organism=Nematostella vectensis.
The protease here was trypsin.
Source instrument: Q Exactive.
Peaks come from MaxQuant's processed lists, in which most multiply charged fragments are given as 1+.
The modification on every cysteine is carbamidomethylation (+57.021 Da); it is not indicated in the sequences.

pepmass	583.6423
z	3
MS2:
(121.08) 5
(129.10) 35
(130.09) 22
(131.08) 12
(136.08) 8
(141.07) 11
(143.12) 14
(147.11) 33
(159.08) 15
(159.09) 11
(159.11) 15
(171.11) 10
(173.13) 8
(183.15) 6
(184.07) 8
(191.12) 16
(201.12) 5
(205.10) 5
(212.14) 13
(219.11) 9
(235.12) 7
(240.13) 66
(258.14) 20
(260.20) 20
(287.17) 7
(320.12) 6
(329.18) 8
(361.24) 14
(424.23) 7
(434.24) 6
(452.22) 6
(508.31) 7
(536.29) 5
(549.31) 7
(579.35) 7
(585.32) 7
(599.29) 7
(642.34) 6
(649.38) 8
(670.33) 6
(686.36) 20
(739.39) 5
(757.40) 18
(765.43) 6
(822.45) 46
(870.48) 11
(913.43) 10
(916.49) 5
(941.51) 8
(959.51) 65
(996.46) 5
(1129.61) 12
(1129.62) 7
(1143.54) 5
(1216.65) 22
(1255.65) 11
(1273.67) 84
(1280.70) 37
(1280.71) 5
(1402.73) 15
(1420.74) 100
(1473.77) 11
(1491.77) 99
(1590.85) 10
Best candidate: GTVAFGSGLHGWAFTLK
Assignment confidence: confident
Molecular formula: C83H121N21O21
Monoisotopic mass: 1747.9046 Da
Share of listed intensity explained: 74%
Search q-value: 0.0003
Protein: Tr-type G domain-containing protein (NEMVEDRAFT_v1g162182, A7RSB9)
Protein positions: 199-215
Protein's organism: Nematostella vectensis
Measured neutral mass: 1747.905 Da
Residues whose order the peaks leave open: G1-T2, G8-L9
Fragment matches: 129.10 y1-H2O, 130.09 y1-NH3, 131.08 a2, 141.07 b2-H2O, 143.12 internal VA-CO, 147.11 y1, 159.08 b2, 159.09 immonium W, 171.11 internal VA, 173.13 internal TV-CO, 191.12 internal AF-CO, 201.12 internal TV, 205.10 internal FG, 219.11 internal AF, 240.13 b3-H2O, 258.14 b3, 260.20 y2, 329.18 b4, 361.24 y3, 508.31 y4, 579.35 y5, 765.43 y6, 822.45 y7, 959.51 y8, 1129.62 y10, 1216.65 y11, 1255.65 y12-H2O, 1273.67 y12, 1402.73 y13-H2O, 1420.74 y13, 1473.77 y14-H2O, 1491.77 y14, 1590.85 y15